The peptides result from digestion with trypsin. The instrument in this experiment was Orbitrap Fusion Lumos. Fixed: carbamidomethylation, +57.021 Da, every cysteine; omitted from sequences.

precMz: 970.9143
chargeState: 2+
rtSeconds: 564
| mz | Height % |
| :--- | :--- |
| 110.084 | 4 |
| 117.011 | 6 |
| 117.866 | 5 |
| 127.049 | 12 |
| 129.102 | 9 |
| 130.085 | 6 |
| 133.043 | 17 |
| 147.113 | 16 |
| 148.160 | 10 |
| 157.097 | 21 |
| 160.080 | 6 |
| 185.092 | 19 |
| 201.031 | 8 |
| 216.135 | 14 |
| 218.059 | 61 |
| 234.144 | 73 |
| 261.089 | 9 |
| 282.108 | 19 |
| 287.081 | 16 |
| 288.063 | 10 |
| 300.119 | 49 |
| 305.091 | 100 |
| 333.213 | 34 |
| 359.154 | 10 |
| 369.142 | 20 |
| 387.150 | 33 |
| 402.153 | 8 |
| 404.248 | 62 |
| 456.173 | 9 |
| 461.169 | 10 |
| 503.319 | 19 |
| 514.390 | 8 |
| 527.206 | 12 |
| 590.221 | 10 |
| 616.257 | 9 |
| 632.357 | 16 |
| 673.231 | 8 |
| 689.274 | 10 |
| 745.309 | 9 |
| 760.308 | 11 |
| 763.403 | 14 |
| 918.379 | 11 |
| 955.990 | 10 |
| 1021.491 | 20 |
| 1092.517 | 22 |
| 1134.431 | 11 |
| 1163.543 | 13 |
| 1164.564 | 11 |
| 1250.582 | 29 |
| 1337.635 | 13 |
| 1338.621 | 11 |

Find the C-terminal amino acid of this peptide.
Lysine (K)

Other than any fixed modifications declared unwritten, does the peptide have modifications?
No, there is none to report.

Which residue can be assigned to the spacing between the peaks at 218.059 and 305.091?
For a gap of 87.032, the match is serine (S), with residue mass 87.032.

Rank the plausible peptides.
CGSPSDSSAAEEMEVAVSK
Match confidence: 99%
Could also be: n/a

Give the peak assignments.
129.102	y1-18
130.085	y1-17
133.043	a1
147.113	y1
157.097	int. SP-28
185.092	int. SP
216.135	y2-18
218.059	b2
234.144	y2
261.089	int. EM
282.108	int. PSD-18
287.081	b3-18
300.119	int. PSD
305.091	b3
333.213	y3
359.154	int. SAAE
387.150	int. SPSD
404.248	y4
461.169	int. AEEM
503.319	y5
632.357	y6
673.231	b7-18
763.403	y7
1021.491	y9
1092.517	y10
1163.543	y11
1250.582	y12
1337.635	y13

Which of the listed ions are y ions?
y1, y2, y3, y4, y5, y6, y7, y9, y10, y11, y12 and y13.

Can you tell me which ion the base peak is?
m/z: 305.091 | Ion: b3 | Description: the first 3 residues (CGS), charge 1+